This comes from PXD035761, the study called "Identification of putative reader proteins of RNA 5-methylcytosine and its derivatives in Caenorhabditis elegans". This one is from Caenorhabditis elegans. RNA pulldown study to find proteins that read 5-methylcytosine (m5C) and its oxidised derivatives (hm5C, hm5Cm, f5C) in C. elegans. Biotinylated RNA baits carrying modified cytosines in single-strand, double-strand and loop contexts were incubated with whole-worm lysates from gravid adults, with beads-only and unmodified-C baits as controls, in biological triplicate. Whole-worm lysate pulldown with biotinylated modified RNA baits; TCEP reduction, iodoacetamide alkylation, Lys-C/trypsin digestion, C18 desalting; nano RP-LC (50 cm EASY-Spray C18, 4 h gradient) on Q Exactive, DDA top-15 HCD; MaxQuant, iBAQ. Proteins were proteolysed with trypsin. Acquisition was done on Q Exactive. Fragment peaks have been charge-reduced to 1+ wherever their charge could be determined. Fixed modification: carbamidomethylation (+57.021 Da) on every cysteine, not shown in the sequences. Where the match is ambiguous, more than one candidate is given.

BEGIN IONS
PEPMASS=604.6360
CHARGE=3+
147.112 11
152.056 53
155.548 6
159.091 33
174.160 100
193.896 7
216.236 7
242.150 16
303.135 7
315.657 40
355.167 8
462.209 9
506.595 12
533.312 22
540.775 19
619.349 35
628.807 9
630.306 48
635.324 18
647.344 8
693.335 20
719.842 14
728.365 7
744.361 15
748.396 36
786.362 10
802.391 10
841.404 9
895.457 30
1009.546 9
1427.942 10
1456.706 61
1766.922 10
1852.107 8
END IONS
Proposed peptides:
- IQDDAGGFLFETGTGRK 0.90
Precursor error: +0.7 ppm | Explained intensity: 25% | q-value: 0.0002
Annotated peaks: [(147.112, "y_1"), (242.150, "b_2"), (619.349, "y_6"), (635.324, "y_12^2+"), (719.842, "y_14-17^2+"), (728.365, "y_14^2+"), (748.396, "y_7"), (841.404, "y_16-17^2+"), (895.457, "y_8")]